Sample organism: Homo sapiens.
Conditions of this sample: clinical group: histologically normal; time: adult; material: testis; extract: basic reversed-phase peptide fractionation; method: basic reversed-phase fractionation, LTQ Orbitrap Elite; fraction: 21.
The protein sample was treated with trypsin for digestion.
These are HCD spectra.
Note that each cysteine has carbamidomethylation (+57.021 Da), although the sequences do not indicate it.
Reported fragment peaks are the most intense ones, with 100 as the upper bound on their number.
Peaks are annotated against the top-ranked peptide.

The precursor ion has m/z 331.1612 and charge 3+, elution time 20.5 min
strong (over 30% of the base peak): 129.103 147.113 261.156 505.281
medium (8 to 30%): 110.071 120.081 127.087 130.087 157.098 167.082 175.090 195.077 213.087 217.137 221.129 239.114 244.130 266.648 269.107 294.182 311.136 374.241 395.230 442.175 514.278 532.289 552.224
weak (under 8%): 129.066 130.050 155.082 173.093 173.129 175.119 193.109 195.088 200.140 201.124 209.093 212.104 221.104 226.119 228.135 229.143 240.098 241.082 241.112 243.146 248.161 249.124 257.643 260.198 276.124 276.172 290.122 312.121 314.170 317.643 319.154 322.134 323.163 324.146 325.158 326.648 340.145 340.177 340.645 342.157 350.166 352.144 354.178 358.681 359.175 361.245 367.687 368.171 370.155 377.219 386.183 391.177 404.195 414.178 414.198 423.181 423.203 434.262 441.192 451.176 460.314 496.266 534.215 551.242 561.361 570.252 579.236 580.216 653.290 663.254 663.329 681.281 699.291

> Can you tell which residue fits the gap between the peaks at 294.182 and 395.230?
A gap of 101.048 fits threonine (T), residue mass 101.048.

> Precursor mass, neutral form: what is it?
Neutral mass = 3 × (m/z − 1.00728) = 990.462 Da.

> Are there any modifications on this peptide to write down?
Modifications to report: none.

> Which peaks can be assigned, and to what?
y1 +K	147.113
y2 +F	294.182
y3 +T	395.230
y4 +H	532.289
y4++	266.648
y5 +M	663.329
y6++ +A	367.687
b7++	423.181
y1-H2O	129.103
y1-NH3	130.087
y2-H2O	276.172
y3-H2O	377.219
y4-H2O	514.278
y4-H2O++	257.643
y5-H2O++	323.163
y6-H2O++	358.681
y6-NH3++	359.175
y7-H2O++	423.203
b2-H2O	240.098
b2-NH3	241.082
b3-H2O	311.136
b3-NH3	312.121
b4-H2O	442.175
b5-H2O	579.236
b5-NH3	580.216
b5-H2O++	290.122
b6-H2O++	340.645
b7-H2O++	414.178
precursor-H2O+++	325.158
internal AMH	340.145
internal MHT-H2O	352.144
internal HTF-H2O	368.171
internal MHT	370.155
internal HTF	386.183
internal AMHT	441.192
imm. H	110.071
imm. F	120.081

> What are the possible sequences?
QEAMHTFK
P(correct): 0.99

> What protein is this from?
Inositol 1,4,5-trisphosphate-gated calcium channel ITPR3 (ITPR3, Q14573), residues 1086 to 1093.

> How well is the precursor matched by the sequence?
Error in ppm: +2.5 (calculated m/z 331.1604).